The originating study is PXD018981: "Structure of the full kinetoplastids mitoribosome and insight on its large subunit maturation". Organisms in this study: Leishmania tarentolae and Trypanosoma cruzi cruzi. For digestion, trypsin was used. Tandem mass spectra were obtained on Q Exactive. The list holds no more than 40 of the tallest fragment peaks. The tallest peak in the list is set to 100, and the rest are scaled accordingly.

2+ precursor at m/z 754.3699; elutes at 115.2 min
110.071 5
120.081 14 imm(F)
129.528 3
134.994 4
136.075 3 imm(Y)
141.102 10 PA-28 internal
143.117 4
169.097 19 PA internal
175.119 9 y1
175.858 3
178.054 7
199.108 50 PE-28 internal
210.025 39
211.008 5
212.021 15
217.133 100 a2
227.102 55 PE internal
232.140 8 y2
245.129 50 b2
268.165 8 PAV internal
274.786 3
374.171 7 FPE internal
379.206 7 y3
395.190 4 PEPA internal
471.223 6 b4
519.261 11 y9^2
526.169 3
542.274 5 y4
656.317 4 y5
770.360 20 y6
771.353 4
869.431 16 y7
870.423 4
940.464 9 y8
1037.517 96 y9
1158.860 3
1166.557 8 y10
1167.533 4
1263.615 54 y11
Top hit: PFPEPAVNNYFGR
Confidence: secure
Other contenders: none found
Mods: none | Precursor mass error: -0.2 ppm | Bonds covered: 11 of 12 | Protein: Large ribosomal subunit protein uL23m (LtaPh_2509400, A0A640KI00) | Species: Leishmania tarentolae | Residues the ladder does not order: P1-F2